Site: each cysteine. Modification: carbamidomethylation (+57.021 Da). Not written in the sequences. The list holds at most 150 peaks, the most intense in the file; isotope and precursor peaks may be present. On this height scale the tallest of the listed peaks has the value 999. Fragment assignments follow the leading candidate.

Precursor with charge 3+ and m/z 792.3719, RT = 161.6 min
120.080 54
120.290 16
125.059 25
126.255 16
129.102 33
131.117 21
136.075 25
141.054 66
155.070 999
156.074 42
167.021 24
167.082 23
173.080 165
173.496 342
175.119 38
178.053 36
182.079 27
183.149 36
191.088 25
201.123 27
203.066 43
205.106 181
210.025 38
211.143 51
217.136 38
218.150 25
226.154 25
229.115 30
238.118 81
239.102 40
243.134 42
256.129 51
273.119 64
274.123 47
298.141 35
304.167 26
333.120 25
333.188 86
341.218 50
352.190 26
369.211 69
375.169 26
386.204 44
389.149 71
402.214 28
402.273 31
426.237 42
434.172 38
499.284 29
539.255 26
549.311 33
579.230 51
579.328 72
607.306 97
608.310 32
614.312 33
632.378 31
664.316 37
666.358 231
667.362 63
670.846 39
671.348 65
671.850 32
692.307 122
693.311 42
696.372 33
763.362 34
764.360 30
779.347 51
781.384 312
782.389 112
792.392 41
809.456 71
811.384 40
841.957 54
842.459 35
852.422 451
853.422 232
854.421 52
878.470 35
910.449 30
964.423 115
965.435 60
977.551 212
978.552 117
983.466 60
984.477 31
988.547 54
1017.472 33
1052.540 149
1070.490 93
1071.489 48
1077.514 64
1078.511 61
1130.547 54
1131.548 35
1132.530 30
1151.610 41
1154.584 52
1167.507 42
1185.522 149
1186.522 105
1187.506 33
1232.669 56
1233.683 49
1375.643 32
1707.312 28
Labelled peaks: 175.119 y1; 333.188 y3; 579.328 y5; 666.358 y6; 781.384 y7; 852.422 y8; 983.466 y9; 1070.490 y10; 1185.522 y11; 389.149 b3; 692.307 b6; 779.347 b7; 964.423 b9; 1077.514 b10; 1167.507 y11-H2O; 664.316 a6; 273.119 internal-SGQ; 304.167 internal-FGV; 386.204 internal-SGQL; 120.080 immonium F; 667.362 y6 isotope; 693.311 b6 isotope; 782.389 y7 isotope; 853.422 y8 isotope; 854.421 y8 2nd isotope; 984.477 y9 isotope; 1071.489 y10 isotope; 1078.511 b10 isotope; 1186.522 y11 isotope
Call: LCDFGVSGQLIDSMAN(+0.98)SFVGTR (99%)
Mods: deamidation on N16
Mass error: +0.2 ppm
Intensity explained: 37%
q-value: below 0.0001

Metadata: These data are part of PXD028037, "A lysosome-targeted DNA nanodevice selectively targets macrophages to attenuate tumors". Sample source (organism): Mus musculus. The peptides result from digestion with trypsin. Spectra were acquired by HCD fragmentation; the instrument was Orbitrap Fusion Lumos.